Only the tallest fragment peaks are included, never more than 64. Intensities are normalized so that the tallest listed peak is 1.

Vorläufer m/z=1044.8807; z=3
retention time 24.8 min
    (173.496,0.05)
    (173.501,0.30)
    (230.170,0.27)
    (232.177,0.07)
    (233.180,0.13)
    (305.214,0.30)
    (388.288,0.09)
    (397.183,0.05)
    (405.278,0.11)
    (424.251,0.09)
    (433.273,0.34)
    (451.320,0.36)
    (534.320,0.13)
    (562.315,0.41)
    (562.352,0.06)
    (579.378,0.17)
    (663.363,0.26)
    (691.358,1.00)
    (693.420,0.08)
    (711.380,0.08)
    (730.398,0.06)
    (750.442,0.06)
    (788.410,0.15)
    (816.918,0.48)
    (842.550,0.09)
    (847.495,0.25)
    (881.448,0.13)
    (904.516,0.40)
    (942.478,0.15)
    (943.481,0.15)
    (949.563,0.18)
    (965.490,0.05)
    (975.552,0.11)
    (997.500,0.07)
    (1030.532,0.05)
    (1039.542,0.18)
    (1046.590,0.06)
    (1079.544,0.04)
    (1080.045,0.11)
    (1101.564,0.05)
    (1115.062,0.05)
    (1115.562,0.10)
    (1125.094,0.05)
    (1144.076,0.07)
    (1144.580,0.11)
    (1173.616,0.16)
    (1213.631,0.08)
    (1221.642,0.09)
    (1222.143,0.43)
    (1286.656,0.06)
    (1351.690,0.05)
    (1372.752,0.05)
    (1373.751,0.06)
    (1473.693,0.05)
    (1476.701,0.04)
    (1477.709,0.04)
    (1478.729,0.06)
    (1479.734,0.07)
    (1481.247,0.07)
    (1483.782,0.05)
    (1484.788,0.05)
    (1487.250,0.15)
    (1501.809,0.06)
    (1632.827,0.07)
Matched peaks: 305.214 is tag ion | 397.183 is int(PGNQ) | 405.278 is a1 | 424.251 is y5^2 | 433.273 is b1 | 451.320 is y1 | 534.320 is a2 | 562.315 is b2 | 562.352 is y2-NH3 | 579.378 is y2 | 663.363 is a3 | 691.358 is b3 | 693.420 is y3 | 750.442 is y4 | 788.410 is b4 | 816.918 is b12^2 | 847.495 is y5 | 904.516 is y6 | 965.490 is b6-NH3 | 975.552 is y7 | 1039.542 is b7 | 1046.590 is y8 | 1079.544 is b18^2 | 1115.062 is b19^2 | 1115.562 is b19^2+i | 1221.642 is y22^2 | 1372.752 is y12 | 1373.751 is y12+i | 1483.782 is y13-NH3 | 1484.788 is y13-NH3+i | 1632.827 is b12
Top hit: (+304.21)-QEEPPPGPQRPDQPASAAAGPGNQK(+304.21)
Reliability: near certain, 99%
Other contenders: none
Chemical formula: C122[13C]14H216N36[15N]4O44
Precursor error: -1.4 ppm
Matched intensity: 61%
Bond coverage: 15 of 24
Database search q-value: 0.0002
Source protein: RCG51149 (Trir, A6IY38)
Residues: 77-101
Organism: Rattus norvegicus
Neutral mass: 3131.620 Da
Order taken from the database: P5-G7, P8-D12, P14-A17

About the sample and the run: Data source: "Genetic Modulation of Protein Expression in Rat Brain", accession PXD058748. Species of origin: Rattus norvegicus. Recorded for this sample: material: whole brain. The protease used was trypsin. Fragmentation: HCD; instrument: Orbitrap Fusion.